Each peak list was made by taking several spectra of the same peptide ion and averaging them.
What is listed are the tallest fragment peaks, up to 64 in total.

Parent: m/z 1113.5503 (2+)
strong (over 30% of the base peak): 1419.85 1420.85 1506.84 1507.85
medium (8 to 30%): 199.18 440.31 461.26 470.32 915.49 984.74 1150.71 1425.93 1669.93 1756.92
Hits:
- VC(+57.02)PLSYSPTAFAMLDVTTPR [strong]
Mods: carbamidomethylation on C2 | Molecular formula: C99H156N24O30S2 | Theoretical neutral mass: 2225.0861 Da | Matched intensity: 87% | Order not shown by the fragments: V1-L4, P8-A10, F11-M13, L14-R20
Peak assignments: y10 1150.71 | y13 1419.85 | y14 1506.84 | y15 1669.93 | y16 1756.92 | b4 470.32 | b13 1425.93 | y8-NH3 915.49 | y13 13C 1420.85 | y14 13C 1507.85

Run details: The material is from Zea mays. The fragments were produced by HCD. Fragment tolerance: 0.5 m/z.